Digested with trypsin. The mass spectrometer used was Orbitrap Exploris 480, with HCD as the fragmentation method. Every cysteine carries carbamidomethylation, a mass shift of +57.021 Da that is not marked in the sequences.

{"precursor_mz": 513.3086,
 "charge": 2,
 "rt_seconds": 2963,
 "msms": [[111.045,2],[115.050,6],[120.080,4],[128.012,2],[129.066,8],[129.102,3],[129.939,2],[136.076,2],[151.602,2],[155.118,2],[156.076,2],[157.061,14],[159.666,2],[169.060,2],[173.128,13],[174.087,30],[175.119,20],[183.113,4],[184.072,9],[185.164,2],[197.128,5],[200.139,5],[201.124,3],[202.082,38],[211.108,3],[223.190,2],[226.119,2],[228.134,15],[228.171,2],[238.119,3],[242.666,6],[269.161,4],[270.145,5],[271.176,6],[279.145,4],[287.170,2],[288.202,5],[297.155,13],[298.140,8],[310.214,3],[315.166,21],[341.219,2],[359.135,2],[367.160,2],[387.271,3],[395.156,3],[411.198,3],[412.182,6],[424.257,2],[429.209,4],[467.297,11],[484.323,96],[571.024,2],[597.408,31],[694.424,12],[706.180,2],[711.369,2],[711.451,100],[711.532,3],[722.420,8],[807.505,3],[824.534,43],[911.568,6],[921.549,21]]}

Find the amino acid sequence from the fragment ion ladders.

Precursor: m/z 513.3086; charge: 2+; neutral mass: 1024.603 Da.

y series | from C-terminus | start H2O + H+ (19.018):
y1 175.119: +156.101 = R
y2 288.202: +113.083 = L/I
y3 387.271: +99.069 = V
y4 484.323: +97.052 = P
y5 597.408: +113.085 = L/I
y6 711.451: +114.043 = N
y7 824.534: +113.083 = L/I
y8 911.568: +87.034 = S
From: last y ion; to: whole peptide (MH+); difference: 114.04 = N

b ions in order from the N-terminus, measured from a proton (1.007):
b2 202.082: +201.075 = a gap, perhaps N + S
b3 315.166: +113.084 = L/I
b4 429.209: +114.043 = N

The peptide NSLNLPVLR is the match, with a theoretical mass of 1024.603 Da. The mass differences alone cannot distinguish L from I.

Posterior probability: 99%
Annotation:
y6 711.451
y4 484.323
y7 824.534
b2 202.082
y5 597.408
a2 174.087
b3 315.166
y1 175.119
int LN 228.134
b3-H2O 297.155
int SL-CO 173.128
y6-NH3 694.424
y4-NH3 467.297
b2-H2O 184.072
b3-NH3 298.140
y2-NH3 271.176
y8 911.568
y4++ 242.666
b4-NH3 412.182
int PV 197.128
int LN-CO 200.139
y2 288.202
b4 429.209
int SL-H2O 183.113
y7-NH3 807.505
y3 387.271
b4-H2O 411.198
int SL 201.124
int LPV 310.214
a3 287.170
int LNL 341.219
int NLPV 424.257